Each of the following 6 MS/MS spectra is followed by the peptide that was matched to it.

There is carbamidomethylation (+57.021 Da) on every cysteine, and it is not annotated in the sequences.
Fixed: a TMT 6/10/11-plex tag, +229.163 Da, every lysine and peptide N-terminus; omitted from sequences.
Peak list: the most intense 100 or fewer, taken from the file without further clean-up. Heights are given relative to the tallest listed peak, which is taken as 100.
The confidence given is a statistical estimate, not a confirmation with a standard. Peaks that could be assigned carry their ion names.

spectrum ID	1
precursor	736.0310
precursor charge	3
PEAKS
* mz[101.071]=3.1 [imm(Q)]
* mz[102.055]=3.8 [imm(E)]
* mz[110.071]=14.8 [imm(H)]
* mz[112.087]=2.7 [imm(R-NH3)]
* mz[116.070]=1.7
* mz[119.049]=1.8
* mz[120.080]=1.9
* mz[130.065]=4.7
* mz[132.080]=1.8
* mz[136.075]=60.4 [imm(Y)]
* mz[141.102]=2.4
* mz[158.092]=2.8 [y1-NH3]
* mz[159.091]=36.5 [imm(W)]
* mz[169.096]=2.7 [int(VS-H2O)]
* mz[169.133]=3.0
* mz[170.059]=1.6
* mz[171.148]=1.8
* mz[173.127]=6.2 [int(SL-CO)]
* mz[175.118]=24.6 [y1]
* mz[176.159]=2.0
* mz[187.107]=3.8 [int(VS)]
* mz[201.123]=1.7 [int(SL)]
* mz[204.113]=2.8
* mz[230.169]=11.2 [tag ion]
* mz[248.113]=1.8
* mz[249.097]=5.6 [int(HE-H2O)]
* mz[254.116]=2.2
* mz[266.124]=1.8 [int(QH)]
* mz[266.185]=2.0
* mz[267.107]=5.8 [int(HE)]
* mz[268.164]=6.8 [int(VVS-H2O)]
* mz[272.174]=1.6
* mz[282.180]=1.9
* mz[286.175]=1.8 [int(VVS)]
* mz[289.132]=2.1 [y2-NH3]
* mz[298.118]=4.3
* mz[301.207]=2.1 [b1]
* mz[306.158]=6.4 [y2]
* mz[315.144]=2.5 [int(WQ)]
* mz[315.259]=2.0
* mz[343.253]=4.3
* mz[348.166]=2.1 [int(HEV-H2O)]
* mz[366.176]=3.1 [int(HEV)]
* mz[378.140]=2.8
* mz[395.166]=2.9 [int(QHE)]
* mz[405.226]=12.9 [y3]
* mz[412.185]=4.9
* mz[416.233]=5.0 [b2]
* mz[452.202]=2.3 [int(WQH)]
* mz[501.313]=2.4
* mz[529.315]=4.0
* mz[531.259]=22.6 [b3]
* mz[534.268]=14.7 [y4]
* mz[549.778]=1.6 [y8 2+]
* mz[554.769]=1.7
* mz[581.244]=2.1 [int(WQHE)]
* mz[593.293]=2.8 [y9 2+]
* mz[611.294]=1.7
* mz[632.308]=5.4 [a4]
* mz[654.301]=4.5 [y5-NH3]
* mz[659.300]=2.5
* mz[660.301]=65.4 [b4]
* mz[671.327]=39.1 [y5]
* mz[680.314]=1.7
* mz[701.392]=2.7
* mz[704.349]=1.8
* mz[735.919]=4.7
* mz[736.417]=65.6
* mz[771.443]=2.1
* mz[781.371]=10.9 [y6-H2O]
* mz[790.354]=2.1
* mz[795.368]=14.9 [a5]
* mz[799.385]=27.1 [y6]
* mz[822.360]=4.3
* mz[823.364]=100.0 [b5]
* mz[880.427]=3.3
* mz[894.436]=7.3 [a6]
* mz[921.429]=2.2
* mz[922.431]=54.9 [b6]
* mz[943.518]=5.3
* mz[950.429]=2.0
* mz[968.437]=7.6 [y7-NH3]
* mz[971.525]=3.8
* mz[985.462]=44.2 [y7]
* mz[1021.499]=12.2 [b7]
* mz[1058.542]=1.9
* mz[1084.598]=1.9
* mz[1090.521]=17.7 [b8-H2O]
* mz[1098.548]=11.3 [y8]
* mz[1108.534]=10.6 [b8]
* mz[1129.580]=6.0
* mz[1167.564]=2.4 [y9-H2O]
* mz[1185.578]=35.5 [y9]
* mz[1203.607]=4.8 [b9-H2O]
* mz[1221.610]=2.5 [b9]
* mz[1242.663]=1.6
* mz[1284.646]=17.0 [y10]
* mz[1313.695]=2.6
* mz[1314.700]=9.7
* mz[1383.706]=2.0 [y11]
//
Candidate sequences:
1. ADDEYVVSLWQHEVMR (prob. 0.99)
Chemical formula: C95[13C]4H149N24[15N]O30S
Mass error: -0.7 ppm

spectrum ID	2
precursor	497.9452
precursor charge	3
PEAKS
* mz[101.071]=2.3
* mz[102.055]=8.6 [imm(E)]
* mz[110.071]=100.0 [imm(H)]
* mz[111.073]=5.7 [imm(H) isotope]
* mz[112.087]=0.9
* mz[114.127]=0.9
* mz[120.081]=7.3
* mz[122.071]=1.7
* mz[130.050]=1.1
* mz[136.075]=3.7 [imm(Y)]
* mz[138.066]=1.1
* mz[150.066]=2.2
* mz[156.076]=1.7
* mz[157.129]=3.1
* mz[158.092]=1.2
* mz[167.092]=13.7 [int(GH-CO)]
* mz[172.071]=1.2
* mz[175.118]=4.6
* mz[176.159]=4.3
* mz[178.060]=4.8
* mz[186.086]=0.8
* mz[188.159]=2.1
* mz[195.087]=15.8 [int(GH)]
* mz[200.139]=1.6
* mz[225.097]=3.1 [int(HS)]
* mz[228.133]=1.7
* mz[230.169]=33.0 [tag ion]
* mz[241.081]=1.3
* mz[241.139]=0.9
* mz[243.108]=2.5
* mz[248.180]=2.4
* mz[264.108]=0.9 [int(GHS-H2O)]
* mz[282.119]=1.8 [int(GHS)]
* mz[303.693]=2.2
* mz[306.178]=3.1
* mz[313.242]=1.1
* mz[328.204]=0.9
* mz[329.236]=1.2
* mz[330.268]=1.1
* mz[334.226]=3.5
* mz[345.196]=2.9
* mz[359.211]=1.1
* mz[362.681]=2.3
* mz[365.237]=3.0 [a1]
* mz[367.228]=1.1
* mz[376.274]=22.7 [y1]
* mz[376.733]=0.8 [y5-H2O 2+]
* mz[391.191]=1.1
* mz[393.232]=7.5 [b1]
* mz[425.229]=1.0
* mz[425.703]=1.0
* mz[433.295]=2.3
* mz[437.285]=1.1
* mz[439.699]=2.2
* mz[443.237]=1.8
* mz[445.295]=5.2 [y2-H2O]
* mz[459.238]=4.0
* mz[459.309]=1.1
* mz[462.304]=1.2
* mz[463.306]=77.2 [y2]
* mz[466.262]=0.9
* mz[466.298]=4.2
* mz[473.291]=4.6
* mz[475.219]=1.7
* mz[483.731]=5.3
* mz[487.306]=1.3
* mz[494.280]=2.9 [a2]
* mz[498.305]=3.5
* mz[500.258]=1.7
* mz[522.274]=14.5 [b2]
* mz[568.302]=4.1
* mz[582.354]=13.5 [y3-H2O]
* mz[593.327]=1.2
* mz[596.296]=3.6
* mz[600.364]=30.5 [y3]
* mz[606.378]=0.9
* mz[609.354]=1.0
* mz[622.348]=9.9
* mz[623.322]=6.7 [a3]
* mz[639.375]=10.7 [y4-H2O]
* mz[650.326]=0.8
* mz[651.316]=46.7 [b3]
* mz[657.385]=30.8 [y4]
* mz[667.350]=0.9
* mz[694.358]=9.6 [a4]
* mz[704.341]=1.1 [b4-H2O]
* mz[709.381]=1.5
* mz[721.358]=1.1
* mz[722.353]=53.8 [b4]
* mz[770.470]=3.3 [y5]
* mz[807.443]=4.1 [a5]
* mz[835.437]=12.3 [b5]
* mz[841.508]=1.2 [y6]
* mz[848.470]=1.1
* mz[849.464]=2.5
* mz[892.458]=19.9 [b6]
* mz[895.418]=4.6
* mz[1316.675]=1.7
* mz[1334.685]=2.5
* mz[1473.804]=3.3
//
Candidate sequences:
1. YEEAIGHSK (prob. 0.99)
Chemical formula: C61[13C]8H108N14[15N]2O20
Mass error: +0.2 ppm

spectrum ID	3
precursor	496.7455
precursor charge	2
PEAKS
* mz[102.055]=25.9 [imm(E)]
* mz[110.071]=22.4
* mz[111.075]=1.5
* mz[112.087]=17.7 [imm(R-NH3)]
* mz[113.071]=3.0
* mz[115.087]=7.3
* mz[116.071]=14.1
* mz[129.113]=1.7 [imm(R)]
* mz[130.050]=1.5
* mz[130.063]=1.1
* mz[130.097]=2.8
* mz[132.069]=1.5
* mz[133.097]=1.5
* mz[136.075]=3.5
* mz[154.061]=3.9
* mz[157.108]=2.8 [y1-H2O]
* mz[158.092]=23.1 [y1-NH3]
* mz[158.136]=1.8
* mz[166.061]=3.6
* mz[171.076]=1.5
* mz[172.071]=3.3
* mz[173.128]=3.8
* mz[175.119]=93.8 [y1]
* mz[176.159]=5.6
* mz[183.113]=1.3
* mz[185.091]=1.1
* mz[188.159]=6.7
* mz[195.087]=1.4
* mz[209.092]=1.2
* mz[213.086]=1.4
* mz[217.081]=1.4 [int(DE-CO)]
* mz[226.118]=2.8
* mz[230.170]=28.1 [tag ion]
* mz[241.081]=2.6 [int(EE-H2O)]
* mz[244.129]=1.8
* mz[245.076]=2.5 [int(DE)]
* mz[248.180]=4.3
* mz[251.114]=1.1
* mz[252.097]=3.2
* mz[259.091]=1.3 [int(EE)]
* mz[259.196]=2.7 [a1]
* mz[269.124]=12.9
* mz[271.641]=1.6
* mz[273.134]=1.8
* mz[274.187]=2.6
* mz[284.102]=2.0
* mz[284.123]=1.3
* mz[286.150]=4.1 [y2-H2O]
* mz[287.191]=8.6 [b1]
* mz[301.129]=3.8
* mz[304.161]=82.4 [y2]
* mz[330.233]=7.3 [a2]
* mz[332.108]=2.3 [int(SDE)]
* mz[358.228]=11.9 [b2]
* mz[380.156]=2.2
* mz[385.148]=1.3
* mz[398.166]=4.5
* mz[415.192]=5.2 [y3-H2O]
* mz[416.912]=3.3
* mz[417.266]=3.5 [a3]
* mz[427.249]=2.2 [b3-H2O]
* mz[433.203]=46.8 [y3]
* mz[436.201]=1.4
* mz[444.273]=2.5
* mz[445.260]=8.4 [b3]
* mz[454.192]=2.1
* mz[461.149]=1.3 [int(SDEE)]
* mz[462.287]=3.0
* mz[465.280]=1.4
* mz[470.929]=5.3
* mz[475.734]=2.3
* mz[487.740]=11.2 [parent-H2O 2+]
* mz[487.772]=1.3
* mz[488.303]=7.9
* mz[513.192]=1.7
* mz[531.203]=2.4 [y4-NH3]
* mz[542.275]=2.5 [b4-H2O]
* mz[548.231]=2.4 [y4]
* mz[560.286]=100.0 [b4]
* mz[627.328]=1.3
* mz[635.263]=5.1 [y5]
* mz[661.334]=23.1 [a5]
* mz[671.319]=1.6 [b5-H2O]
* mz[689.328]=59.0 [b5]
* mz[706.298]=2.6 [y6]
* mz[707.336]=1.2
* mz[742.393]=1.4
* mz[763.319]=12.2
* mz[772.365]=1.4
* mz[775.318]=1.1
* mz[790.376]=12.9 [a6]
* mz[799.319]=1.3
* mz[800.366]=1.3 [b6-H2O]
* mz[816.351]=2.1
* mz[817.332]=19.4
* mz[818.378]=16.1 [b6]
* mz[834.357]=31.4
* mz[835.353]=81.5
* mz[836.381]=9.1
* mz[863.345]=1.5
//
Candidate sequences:
1. GASDEER (prob. 0.99)
Chemical formula: C36[13C]4H66N11[15N]O17
Mass error: -0.9 ppm

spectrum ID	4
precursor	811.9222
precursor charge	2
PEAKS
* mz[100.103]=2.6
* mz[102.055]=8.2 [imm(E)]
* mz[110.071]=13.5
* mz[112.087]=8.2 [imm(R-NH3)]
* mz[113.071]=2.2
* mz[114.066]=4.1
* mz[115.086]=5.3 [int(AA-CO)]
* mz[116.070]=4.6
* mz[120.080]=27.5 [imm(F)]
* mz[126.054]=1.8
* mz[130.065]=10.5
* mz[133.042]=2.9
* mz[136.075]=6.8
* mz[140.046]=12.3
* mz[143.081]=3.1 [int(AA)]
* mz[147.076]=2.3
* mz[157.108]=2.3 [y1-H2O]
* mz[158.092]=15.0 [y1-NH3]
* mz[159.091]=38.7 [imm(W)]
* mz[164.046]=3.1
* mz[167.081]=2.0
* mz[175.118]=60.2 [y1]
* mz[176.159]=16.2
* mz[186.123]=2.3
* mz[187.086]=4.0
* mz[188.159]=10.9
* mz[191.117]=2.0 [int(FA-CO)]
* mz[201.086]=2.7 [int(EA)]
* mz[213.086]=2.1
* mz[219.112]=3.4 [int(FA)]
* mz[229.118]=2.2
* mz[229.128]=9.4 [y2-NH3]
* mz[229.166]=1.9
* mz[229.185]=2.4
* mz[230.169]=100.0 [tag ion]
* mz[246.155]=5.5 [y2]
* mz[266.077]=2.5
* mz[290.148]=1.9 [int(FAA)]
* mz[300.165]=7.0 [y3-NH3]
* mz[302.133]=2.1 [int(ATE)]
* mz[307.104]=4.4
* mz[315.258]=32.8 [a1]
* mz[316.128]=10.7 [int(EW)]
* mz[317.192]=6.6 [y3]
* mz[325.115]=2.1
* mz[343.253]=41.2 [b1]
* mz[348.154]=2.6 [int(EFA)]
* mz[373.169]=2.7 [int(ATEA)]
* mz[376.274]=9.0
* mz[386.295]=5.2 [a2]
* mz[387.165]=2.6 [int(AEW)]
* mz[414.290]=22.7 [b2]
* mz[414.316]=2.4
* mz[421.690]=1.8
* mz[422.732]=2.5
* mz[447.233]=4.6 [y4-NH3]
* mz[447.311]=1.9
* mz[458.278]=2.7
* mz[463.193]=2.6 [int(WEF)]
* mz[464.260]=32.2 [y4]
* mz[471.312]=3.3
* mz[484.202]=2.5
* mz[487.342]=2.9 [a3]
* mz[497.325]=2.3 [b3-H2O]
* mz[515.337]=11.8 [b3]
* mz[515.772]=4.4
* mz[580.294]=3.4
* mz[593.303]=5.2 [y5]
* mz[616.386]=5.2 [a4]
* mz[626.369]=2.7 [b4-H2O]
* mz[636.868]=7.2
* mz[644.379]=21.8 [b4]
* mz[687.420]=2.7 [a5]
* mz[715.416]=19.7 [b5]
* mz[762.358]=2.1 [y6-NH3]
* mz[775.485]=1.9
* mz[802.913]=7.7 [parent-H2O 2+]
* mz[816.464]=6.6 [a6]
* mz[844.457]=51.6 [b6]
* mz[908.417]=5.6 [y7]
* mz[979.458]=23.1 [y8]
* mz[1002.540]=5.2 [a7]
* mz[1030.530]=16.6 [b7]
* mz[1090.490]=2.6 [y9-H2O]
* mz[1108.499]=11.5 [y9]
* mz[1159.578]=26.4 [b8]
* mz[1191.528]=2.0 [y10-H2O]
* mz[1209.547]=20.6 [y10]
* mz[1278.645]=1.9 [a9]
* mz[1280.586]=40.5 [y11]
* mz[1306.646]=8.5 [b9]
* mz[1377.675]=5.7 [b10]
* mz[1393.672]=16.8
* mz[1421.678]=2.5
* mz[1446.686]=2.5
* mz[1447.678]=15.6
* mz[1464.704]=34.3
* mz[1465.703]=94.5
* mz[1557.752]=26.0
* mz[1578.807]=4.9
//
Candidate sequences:
1. LATEAEWEFAAR (prob. 0.99)
Chemical formula: C71[13C]4H112N17[15N]O22
Mass error: -0.3 ppm

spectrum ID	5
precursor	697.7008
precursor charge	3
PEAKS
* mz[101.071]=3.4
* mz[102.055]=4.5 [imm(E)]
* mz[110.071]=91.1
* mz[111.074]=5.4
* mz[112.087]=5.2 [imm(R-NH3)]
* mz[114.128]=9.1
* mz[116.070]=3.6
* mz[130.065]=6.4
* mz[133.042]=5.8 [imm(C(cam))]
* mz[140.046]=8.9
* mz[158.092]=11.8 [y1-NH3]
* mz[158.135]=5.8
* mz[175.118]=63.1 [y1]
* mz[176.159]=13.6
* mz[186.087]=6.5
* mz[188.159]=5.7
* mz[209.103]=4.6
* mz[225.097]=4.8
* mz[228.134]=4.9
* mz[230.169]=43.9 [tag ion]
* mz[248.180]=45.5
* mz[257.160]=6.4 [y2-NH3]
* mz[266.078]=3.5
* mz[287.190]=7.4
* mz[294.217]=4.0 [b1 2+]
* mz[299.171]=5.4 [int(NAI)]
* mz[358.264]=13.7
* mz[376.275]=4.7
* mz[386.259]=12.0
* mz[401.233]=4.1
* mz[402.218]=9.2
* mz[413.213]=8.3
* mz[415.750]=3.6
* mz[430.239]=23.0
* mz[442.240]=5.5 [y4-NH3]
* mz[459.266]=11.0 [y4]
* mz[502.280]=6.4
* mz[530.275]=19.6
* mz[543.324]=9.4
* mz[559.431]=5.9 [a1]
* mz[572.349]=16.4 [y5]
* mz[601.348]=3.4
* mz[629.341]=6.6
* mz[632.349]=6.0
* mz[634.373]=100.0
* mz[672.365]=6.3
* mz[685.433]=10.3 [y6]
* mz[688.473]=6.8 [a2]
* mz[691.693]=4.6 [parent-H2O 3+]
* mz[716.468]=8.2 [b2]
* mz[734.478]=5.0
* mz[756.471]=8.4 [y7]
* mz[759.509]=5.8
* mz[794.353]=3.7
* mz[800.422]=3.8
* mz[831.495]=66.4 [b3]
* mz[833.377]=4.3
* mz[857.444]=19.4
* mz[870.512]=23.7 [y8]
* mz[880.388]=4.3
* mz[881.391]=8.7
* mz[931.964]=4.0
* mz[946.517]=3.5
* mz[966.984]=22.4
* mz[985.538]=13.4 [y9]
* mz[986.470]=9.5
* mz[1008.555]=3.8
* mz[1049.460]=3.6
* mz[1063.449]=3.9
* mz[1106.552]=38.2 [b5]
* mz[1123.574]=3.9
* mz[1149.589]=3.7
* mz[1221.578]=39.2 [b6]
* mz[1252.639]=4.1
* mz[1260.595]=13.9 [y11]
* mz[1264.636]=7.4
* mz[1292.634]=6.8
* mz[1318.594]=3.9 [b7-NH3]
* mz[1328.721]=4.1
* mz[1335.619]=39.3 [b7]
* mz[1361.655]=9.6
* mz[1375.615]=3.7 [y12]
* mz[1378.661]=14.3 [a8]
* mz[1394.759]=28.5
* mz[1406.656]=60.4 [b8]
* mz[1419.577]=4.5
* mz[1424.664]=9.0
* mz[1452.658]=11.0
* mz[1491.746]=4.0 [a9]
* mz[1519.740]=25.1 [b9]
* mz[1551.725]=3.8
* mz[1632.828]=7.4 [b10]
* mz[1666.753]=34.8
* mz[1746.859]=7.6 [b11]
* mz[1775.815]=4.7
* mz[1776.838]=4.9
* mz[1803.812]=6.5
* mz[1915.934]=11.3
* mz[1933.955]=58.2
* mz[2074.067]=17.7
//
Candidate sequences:
1. KEDCDDNAIINAVR (prob. 0.99)
Chemical formula: C81[13C]8H149N23[15N]2O30S
Mass error: -1.3 ppm

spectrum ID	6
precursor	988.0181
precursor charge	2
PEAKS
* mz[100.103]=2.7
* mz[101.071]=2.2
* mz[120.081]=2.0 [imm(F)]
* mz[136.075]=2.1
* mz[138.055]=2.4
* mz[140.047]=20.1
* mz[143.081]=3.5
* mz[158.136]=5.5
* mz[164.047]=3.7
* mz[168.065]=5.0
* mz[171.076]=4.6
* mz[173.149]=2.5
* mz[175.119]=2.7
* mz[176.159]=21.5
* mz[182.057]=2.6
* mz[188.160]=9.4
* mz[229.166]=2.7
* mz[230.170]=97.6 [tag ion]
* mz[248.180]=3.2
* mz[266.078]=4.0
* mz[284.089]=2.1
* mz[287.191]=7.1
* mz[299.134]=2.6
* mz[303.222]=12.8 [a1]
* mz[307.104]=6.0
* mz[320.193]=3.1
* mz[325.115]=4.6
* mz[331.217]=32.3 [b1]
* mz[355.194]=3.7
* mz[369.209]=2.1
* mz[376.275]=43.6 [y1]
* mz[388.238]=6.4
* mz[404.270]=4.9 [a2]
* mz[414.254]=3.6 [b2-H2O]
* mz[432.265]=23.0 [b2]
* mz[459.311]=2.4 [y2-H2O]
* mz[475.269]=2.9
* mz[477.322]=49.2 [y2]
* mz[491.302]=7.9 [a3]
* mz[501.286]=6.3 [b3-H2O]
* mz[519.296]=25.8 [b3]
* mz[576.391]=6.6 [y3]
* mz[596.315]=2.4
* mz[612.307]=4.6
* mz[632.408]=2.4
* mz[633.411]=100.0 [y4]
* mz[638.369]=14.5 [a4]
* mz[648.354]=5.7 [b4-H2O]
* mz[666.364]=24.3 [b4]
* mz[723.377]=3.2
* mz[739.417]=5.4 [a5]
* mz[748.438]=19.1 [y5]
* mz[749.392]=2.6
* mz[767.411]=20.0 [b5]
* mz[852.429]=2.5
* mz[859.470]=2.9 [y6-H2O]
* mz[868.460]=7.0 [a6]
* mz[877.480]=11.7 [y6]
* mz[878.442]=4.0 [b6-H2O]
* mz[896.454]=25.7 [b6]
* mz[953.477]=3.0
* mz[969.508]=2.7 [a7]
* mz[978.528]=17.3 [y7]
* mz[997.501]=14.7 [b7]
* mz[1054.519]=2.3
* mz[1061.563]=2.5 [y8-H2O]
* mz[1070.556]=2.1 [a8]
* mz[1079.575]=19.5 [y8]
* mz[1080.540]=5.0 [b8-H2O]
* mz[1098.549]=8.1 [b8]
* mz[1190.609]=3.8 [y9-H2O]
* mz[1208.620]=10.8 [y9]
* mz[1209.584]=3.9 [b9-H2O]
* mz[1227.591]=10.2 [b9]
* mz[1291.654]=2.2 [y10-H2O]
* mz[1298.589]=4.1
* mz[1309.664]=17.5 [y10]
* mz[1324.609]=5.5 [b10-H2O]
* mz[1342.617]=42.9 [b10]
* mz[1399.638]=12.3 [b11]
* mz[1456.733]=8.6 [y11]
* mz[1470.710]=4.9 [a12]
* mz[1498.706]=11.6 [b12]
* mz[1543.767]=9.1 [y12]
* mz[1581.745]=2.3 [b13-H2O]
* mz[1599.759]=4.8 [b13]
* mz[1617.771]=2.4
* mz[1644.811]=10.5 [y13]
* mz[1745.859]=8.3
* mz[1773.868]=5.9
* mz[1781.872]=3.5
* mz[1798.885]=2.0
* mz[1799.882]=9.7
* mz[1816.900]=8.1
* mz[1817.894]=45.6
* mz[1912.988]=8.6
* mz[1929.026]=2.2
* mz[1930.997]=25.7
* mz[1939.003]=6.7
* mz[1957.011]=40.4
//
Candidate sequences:
1. TTSFTETTEDGVTK (prob. 0.99)
Chemical formula: C79[13C]8H141N17[15N]2O32
Mass error: +0.9 ppm

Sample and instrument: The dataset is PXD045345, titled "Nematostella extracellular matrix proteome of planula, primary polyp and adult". The specimen is from Nematostella vectensis. Protease for the digest: trypsin. The instrument used was Q Exactive.